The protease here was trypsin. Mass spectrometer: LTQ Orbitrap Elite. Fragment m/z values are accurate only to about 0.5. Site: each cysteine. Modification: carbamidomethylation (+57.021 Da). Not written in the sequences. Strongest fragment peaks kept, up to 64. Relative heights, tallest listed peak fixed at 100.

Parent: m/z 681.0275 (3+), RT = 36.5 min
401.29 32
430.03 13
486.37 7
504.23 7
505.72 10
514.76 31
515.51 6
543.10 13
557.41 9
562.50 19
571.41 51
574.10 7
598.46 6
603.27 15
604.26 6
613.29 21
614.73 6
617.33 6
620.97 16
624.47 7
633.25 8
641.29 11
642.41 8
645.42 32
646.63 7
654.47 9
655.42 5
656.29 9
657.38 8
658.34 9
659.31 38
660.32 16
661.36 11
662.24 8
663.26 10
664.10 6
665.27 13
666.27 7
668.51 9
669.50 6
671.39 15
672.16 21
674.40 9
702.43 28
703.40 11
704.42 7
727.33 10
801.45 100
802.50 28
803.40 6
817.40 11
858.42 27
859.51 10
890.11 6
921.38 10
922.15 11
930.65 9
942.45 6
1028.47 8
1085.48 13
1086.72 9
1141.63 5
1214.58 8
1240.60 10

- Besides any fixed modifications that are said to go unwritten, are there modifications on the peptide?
  The answer is no.

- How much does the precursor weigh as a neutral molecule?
  From (m/z − 1.00728) × 3 we get 2040.061 Da.

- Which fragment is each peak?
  [(401.29, "b4"), (515.51, "b10++"), (671.39, "y5"), (801.45, "b8"), (921.38, "y16++"), (1240.60, "y10")]

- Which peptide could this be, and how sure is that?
  TVLSKQGSIDLPMPYTYK - 99%

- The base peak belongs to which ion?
  What appears at m/z 801.45 is b8, namely the first 8 residues (TVLSKQGS), charge 1+.

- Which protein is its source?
  Zinc finger protein 831 (Zfp831, A2ADM8), residues 418 to 435.

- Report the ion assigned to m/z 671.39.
  m/z: 671.39 | Ion: y5 | Description: the last 5 residues (PYTYK), charge 1+

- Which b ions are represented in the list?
  b4, b8 and b10.